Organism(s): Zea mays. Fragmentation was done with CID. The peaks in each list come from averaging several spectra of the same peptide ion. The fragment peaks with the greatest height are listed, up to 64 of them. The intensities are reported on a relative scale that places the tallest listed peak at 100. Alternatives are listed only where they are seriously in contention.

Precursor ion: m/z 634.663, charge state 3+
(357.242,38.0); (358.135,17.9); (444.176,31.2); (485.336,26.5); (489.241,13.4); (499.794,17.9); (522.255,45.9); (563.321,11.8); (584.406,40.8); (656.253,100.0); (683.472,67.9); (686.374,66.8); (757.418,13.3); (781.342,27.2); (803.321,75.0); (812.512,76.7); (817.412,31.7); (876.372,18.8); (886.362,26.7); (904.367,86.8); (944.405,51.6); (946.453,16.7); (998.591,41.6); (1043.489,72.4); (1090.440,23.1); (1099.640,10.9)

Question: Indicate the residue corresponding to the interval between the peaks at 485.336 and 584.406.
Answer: gap=99.070; residue=valine (V); residue mass=99.068

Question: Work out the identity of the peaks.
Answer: 357.242 is y3 +PLK | 485.336 is y4 +K | 584.406 is y5 +V | 683.472 is y6 +V | 812.512 is y7 +E | 998.591 is y8 +W | 499.794 is y8++ | 1099.640 is y9 +T | 444.176 is b4 | 656.253 is b6 +PD | 803.321 is b7 +F | 904.367 is b8 +T | 1090.440 is b9 +W | 886.362 is b8-H2O | 876.372 is a8

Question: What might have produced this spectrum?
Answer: {"GRDDPDFTWEVVKPLK": 0.99}

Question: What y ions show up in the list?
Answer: y3, y4, y5, y6, y7, y8 and y9.